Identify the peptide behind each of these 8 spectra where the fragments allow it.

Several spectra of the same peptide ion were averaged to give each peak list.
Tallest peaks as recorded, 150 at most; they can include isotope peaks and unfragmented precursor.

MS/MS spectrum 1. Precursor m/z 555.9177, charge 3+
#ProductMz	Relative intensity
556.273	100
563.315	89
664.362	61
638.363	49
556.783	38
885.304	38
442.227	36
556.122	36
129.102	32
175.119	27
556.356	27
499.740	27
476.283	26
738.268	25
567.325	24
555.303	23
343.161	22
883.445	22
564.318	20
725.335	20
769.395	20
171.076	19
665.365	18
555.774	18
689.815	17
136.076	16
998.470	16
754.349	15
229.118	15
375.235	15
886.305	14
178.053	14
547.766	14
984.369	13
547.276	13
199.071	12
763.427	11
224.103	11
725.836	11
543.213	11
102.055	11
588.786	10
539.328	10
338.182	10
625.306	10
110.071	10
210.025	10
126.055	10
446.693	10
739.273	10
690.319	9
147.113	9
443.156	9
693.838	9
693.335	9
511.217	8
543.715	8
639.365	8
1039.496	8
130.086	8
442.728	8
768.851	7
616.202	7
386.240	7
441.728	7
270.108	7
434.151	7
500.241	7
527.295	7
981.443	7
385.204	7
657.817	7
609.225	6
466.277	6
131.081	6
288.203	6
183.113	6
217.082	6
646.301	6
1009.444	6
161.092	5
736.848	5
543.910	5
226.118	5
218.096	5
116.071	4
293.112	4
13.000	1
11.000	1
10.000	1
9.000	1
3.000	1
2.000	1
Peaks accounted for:
175.12: y1 +R
288.20: y2 +L
375.24: y3 +S
476.28: y4 +T
563.32: y5 +S
664.36: y6 +T
763.43: y7 +V
588.79: y10^2 +HEM(ox)
646.30: y11^2 +D
689.82: y12^2 +S
725.34: y13^2 +A
768.85: y14^2 +S
217.08: b2 +ES
556.78: y10-CH4SO^2
657.82: y12-CH4SO^2
693.34: y13-CH4SO^2
736.85: y14-CH4SO^2
199.07: b2-H2O
270.11: b3-H2O
609.23: b6-H2O
738.27: b7-H2O
885.30: b8-H2O
443.16: b8-H2O^2
984.37: b9-H2O
543.21: b10-H2O^2
102.06: a1
110.07: Imm-H
543.72: b10-H2O^2 isotope
564.32: y5 isotope
665.37: y6 isotope
690.32: y12^2 isotope
693.84: y13-CH4SO^2 isotope
725.84: y13^2 isotope
739.27: b7-H2O isotope
886.31: b8-H2O isotope
Candidate peptides:
1. ESASDHEM(ox)VTSTSLR, confident, 99%
Theoretical neutral mass: 1664.7312 Da; Bonds covered: 12 of 14; Residues the ladder does not order: H6-M8

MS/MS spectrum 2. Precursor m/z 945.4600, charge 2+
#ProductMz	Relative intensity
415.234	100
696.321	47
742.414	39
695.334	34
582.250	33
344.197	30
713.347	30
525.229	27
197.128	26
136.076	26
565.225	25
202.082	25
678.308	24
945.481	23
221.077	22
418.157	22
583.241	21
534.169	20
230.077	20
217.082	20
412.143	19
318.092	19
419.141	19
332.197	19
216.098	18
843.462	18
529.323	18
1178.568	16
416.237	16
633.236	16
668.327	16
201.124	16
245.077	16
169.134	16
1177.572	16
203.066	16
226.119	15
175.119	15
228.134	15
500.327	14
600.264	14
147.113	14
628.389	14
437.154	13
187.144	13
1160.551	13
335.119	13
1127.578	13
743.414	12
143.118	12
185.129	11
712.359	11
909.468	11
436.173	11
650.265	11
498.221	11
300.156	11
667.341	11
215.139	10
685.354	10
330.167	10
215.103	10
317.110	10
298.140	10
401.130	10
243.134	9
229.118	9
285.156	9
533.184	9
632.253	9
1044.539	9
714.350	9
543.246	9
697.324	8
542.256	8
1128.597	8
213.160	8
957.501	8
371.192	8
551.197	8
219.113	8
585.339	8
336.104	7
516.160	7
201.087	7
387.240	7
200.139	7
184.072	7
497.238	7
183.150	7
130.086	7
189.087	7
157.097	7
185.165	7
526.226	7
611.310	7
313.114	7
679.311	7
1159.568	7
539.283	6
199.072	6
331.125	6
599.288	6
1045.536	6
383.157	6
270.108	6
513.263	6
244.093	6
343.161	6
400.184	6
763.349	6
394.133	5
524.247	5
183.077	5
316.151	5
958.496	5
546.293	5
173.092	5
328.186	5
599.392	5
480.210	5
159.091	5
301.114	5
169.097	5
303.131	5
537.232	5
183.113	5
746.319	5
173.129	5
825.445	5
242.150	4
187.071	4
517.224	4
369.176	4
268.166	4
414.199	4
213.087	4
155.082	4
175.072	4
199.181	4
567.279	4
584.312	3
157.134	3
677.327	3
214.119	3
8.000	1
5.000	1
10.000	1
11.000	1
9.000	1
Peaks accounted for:
221.08: y2 +SD
335.12: y3 +N
436.17: y4 +T
551.20: y5 +D
650.27: y6 +V
763.35: y7 +I
1177.57: y11
201.09: b2 +EA
543.25: b5 +N(deam)NL
600.26: b6 +G
713.35: b7 +I
909.47: b9 +PV
1127.58: b11 +FA
203.07: y2-H2O
317.11: y3-H2O
318.09: y3-NH3
418.16: y4-H2O
419.14: y4-NH3
533.18: y5-H2O
534.17: y5-NH3
632.25: y6-H2O
633.24: y6-NH3
746.32: y7-NH3
1159.57: y11-H2O
1160.55: y11-NH3
183.08: b2-H2O
412.14: b4-H2O
525.23: b5-H2O
582.25: b6-H2O
583.24: b6-NH3
695.33: b7-H2O
696.32: b7-NH3
173.09: a2
685.35: a7
268.17: GIP internal
285.16: NLG internal
298.14: VDT-H2O internal
301.11: AN(deam)N internal
303.13: TNS internal
313.11: DTN-H2O internal
316.15: VDT internal
328.19: IVD internal
331.13: DTN internal
332.20: FAI internal
343.16: N(deam)NL internal
344.20: PVF internal
400.18: N(deam)NLG internal
414.20: AN(deam)NL internal
415.23: PVFA internal
416.24: PVFA internal isotope
526.23: b5-H2O isotope
697.32: b7-NH3 isotope
714.35: b7 isotope
1128.60: b11 isotope
1178.57: y11 isotope
Candidate peptides:
1. EAN(deam)NLGIPVFAIVDTNSD, leaning, 65%
2. EANN(deam)LGIPVFAIVDTNSD, doubtful, 35%
Same sequence; the site is what is uncertain.
Protein's organism: Escherichia coli

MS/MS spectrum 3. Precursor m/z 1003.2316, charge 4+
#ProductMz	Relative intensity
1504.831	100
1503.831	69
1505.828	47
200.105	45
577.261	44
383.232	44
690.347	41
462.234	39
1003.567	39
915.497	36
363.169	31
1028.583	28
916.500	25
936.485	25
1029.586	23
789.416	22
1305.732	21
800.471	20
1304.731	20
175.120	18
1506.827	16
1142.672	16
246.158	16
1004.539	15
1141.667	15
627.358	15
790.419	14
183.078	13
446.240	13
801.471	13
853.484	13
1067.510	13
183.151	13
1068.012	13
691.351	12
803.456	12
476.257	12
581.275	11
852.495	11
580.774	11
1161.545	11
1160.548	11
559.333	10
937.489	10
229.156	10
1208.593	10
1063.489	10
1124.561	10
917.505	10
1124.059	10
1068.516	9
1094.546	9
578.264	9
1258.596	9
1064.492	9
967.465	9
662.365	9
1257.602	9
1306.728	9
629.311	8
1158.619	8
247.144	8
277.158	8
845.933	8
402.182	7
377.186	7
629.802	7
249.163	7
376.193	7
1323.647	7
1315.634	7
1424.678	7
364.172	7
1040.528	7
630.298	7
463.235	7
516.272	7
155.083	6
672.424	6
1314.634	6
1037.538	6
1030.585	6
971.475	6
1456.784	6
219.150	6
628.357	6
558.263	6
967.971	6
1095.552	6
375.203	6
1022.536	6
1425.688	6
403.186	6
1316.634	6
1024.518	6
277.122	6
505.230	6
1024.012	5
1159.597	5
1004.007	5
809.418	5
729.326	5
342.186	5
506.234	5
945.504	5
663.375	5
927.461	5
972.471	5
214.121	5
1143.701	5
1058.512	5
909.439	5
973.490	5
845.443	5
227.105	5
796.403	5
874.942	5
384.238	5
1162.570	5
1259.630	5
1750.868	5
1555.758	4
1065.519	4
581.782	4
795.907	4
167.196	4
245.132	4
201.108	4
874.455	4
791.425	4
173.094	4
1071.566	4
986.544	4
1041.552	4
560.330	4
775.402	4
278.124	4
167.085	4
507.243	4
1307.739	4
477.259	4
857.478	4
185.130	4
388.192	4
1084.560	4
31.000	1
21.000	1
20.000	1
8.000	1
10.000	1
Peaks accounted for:
175.12: y1 +R
462.23: y4 +GTE
577.26: y5 +N(deam)
690.35: y6 +I
789.42: y7 +V
936.49: y8 +F
1037.54: y9 +T
1094.55: y10 +G
1208.59: y11 +N
1323.65: y12 +D
1424.68: y13 +T
183.08: b2 +E(pyro)A
909.44: b9
1022.54: b10 +I
1058.51: b19^2
388.19: y3-NH3
809.42: b15-H2O^2
155.08: a2
463.24: y4 isotope
578.26: y5 isotope
691.35: y6 isotope
790.42: y7 isotope
791.43: y7 2nd isotope
937.49: y8 isotope
1095.55: y10 isotope
1425.69: y13 isotope
Candidate peptides:
1. E(pyro)APEGTVKDIKEQEVYMGEIPLM(ox)TDNGTFVIN(deam)GTER, tentative, 50%
2. E(pyro)APEGTVKDIKEQEVYM(ox)GEIPLMTDNGTFVIN(deam)GTER, tentative, 40%
Same sequence; the site is what is uncertain.
Protein's organism: Escherichia coli

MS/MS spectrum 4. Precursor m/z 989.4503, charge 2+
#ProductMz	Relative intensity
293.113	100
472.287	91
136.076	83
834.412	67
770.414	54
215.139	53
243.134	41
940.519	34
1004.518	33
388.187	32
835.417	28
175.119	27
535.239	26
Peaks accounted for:
175.12: y1 +R
472.29: y4 +PSL
834.41: y7 +SM(ox)Q
1004.52: y9 +AV
243.13: b2 +EI
535.24: b4 +YE
770.41: y7-CH4SO
940.52: y9-CH4SO
388.19: b3-H2O
215.14: a2
293.11: YE internal
136.08: Imm-Y
835.42: y7 isotope
Candidate peptides:
1. EIYEM(ox)YEAVSM(ox)QPSLR, fairly confident, 90%
Theoretical neutral mass: 1976.8860 Da; Bonds covered: 6 of 15; Residues the ladder does not order: E1-I2, Y3-E4, M5-E7, A8-V9, S10-Q12, P13-L15

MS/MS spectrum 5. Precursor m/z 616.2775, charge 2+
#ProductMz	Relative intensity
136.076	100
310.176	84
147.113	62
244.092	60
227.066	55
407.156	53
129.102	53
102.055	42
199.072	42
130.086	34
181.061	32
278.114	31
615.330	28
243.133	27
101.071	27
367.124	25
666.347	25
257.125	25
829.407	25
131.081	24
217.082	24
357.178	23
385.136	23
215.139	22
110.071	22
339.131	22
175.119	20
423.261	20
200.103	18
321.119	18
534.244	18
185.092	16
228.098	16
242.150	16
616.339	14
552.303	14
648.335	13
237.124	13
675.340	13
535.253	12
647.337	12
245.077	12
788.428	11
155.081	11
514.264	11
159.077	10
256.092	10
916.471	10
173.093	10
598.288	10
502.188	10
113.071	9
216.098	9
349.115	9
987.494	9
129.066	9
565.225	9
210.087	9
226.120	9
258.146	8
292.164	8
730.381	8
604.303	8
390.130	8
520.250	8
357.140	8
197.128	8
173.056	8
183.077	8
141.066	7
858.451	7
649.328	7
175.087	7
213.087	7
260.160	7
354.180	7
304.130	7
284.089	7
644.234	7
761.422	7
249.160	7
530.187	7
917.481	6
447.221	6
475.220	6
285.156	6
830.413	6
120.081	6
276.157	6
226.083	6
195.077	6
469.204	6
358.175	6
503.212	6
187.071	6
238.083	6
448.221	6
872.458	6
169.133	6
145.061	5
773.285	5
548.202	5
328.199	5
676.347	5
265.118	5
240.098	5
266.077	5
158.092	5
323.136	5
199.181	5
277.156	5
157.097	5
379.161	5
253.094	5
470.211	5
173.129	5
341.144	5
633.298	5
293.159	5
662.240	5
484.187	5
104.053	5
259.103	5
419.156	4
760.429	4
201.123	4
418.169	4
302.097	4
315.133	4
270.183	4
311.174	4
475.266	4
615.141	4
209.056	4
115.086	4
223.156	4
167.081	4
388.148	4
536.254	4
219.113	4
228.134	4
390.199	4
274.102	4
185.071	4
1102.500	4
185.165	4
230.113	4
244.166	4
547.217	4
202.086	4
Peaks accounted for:
147.11: y1 +K
310.18: y2 +Y
423.26: y3 +I
552.30: y4 +E
666.35: y5 +N
829.41: y6 +Y
1102.50: y9 +N(deam)GT
245.08: b2 +EN(deam)
302.10: b3 +G
129.10: y1-H2O
130.09: y1-NH3
292.16: y2-H2O
648.34: y5-H2O
227.07: b2-H2O
284.09: b3-H2O
385.14: b4-H2O
548.20: b5-H2O
662.24: b6-H2O
102.06: a1
217.08: a2
274.10: a3
357.18: NEI internal
379.16: TYN internal
407.16: YNE internal
136.08: Imm-Y
311.17: y2 isotope
649.33: y5-H2O isotope
830.41: y6 isotope
Candidate peptides:
1. EN(deam)GTYNEIYK, confident, 99%
Theoretical neutral mass: 1230.5404 Da; Bonds covered: 9 of 9; Protein's organism: Escherichia coli; Residues the ladder does not order: none

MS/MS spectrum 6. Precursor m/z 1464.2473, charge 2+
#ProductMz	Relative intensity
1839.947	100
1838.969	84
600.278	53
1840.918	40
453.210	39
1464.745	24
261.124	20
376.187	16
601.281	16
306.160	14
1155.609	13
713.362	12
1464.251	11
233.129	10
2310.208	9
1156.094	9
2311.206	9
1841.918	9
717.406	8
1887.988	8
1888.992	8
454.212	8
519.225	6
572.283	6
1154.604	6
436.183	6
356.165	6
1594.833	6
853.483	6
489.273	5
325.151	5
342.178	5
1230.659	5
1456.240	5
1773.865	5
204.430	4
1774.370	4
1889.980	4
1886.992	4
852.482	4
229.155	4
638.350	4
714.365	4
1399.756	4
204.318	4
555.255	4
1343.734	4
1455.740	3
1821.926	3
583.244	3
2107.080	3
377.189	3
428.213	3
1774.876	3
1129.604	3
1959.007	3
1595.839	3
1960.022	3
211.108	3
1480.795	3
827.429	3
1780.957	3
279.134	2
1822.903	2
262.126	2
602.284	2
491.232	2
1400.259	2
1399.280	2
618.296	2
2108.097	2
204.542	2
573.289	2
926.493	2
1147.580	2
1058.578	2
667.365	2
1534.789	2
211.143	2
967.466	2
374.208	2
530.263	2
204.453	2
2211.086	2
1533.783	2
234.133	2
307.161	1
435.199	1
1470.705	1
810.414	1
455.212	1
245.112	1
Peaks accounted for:
717.41: y6
1058.58: y9 +QNV
1129.60: y10 +A
1230.66: y11 +T
1343.73: y12 +L
1480.80: y13 +H
1594.83: y14 +N
1780.96: y16 +SV
2310.21: y21
1155.61: y21^2
356.17: b3 +E(pyro)MI
519.23: b4 +Y
618.30: b5 +V
1147.58: b10
2211.09: b20
1154.60: b21^2 +P
376.19: y3-NH3
489.27: y4-NH3
1399.76: y25-H2O^2
600.28: b5-H2O
491.23: a4
1455.74: parent-NH3^2
1464.25: parent^2
342.18: QNV internal
530.26: PGDLF internal
377.19: y3-NH3 isotope
601.28: b5-H2O isotope
602.28: b5-H2O 2nd isotope
1156.09: y21^2 isotope
1400.26: y25-H2O^2 isotope
1456.24: parent-NH3^2 isotope
1464.75: parent^2 isotope
1595.84: y14 isotope
2311.21: y21 isotope
Candidate peptides:
1. E(pyro)MIYVPGDLFSVNHLTAQNVPNLFAR, fairly confident, 90%
Theoretical neutral mass: 2926.4800 Da; Bonds covered: 12 of 25; Protein's organism: Escherichia coli; Residues the ladder does not order: E1-I3, P6-F10, S11-V12, Q18-V20, N22-R26

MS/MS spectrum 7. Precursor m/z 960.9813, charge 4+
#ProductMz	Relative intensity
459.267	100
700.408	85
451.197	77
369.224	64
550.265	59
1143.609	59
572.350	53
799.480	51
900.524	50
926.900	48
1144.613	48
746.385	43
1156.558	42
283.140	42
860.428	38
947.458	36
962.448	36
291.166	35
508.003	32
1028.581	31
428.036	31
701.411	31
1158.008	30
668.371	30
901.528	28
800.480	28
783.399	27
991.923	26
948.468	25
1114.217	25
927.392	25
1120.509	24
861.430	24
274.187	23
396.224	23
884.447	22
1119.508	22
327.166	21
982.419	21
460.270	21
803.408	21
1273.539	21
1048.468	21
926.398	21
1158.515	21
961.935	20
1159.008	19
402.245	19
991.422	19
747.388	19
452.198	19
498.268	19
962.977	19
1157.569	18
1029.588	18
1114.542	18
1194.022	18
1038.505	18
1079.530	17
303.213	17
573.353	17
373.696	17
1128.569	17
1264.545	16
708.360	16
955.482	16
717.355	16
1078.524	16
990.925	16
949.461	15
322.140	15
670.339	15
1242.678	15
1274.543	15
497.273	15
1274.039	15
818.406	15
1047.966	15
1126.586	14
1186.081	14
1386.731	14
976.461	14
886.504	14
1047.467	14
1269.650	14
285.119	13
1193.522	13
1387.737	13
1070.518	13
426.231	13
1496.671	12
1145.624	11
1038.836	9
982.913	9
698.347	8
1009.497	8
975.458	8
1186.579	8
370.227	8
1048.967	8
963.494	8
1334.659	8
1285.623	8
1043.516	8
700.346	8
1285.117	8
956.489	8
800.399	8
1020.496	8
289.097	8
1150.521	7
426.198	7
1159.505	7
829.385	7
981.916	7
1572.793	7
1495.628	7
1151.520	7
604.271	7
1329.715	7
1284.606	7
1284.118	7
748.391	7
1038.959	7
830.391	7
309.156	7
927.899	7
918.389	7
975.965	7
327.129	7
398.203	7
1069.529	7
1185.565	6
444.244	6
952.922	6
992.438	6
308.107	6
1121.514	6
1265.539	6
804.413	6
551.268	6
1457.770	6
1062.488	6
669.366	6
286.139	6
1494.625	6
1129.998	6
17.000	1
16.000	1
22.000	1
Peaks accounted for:
369.22: y3 +PPR
498.27: y4 +E
668.37: y6 +GI
783.40: y7 +N(deam)
884.45: y8 +T
955.48: y9 +A
1069.53: y10 +N
1156.56: y11 +S
1269.65: y12 +I
1128.57: y32^3
1126.59: b21-H2O^2
1334.66: b25-NH3^2
370.23: y3 isotope
669.37: y6 isotope
956.49: y9 isotope
1157.57: y11 isotope
Candidate peptides:
1. ESIKTHGLRNSTLSALM(ox)PSETSSQISNATN(deam)GIEPPR, fairly confident, 90%
Theoretical neutral mass: 3839.8960 Da; Bonds covered: 10 of 35; Protein's organism: Escherichia coli; Residues the ladder does not order: E1-K4, T5-Q24, G31-I32, P34-R36

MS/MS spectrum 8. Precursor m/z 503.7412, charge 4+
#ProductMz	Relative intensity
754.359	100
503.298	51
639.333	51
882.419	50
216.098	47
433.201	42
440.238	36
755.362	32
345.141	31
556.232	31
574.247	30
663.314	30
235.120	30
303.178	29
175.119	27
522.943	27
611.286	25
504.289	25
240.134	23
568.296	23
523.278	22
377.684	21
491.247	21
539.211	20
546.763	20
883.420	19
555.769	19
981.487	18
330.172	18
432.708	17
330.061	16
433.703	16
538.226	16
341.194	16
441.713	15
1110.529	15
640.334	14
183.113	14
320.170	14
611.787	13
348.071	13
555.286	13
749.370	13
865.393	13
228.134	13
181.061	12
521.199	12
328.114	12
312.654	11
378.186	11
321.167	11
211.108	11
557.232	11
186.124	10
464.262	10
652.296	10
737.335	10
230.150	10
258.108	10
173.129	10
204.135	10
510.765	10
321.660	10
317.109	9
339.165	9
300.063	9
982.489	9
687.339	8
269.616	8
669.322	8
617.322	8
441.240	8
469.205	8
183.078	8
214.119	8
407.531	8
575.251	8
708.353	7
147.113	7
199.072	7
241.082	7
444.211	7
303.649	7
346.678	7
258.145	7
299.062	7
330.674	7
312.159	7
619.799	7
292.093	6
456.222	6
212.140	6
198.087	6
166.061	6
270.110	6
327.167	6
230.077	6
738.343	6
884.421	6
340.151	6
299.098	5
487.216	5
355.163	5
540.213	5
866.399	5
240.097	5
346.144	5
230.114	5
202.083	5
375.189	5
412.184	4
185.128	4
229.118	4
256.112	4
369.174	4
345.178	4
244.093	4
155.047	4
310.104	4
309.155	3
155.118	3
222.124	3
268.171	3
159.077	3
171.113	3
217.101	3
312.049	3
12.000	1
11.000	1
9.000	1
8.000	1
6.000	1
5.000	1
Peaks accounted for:
175.12: y1 +R
303.18: y2 +Q
440.24: y3 +H
568.30: y4 +Q
639.33: y5 +A
320.17: y5^2
754.36: y6 +N(deam)
377.68: y6^2
882.42: y7 +Q
441.71: y7^2
981.49: y8 +V
491.25: y8^2
1110.53: y9 +E
555.77: y9^2
619.80: y10^2 +Q
663.31: y11^2 +S
258.15: b2 +EK
487.22: b4 +N(deam)N
574.25: b5 +S
737.34: y6-NH3
369.17: y6-NH3^2
865.39: y7-NH3
433.20: y7-NH3^2
546.76: y9-H2O^2
611.29: y10-NH3^2
240.13: b2-H2O
355.16: b3-H2O
469.21: b4-H2O
556.23: b5-H2O
669.32: b6-H2O
230.15: a2
345.18: a3
198.09: SQ-H2O internal
202.08: NS internal
211.11: EV-H2O internal
216.10: SQ internal
228.13: VQ internal
229.12: EV internal
230.08: N(deam)N internal
230.11: QE-CO internal
240.10: QE-H2O internal
244.09: QN(deam) internal
258.11: QE internal
299.10: N(deam)NS-H2O internal
317.11: N(deam)NS internal
345.14: SQE internal
444.21: SQEV internal
217.10: SQ internal isotope
346.14: SQE internal isotope
378.19: y6^2 isotope
433.70: y7-NH3^2 isotope
441.24: y3 isotope
557.23: b5-H2O isotope
575.25: b5 isotope
611.79: y10-NH3^2 isotope
640.33: y5 isotope
738.34: y6-NH3 isotope
755.36: y6 isotope
866.40: y7-NH3 isotope
883.42: y7 isotope
884.42: y7 2nd isotope
982.49: y8 isotope
Candidate peptides:
1. EKN(deam)NSLSQEVQN(deam)AQHQR, tentative, 55%
2. EKNN(deam)SLSQEVQN(deam)AQHQR, tentative, 40%
Same sequence; the site is what is uncertain.
Protein's organism: Escherichia coli

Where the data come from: In terms of species, the sample is from Escherichia coli. Peptide fragmentation: HCD.